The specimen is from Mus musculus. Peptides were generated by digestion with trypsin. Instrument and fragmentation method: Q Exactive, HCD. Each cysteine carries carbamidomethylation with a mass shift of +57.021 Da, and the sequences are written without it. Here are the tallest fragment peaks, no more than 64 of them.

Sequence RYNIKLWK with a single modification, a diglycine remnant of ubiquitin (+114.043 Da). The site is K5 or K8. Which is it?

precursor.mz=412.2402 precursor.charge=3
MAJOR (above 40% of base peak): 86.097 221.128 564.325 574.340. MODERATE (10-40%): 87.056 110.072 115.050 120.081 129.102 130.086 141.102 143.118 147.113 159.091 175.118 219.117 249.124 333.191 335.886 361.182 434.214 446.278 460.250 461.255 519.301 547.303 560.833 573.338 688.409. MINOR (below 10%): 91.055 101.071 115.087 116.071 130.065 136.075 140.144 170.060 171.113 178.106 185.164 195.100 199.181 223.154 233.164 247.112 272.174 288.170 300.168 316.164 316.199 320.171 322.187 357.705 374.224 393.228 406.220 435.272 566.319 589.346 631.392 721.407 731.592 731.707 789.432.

The answer is K5, corresponding to RYNIK[GG]LWK. There is a fit between y_1 at 147.113, y_2 at 333.191 and y_3 at 446.278 and K5, and none between y_1 at 147.113, y_2 at 333.191 and y_3 at 446.278 and K8.

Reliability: almost certain
Matched peaks: L/I immonium at 86.10, N immonium at 87.06, y_1-H2O at 129.10, y_1-NH3 at 130.09, Y immonium at 136.08, y_1 at 147.11, W immonium at 159.09, y_2-NH3 at 316.16, b_2 at 320.17, y_2 at 333.19, a_3 at 406.22, b_3 at 434.21, y_3 at 446.28, a_4 at 519.30, b_4 at 547.30, y_4 at 688.41, b_5 at 789.43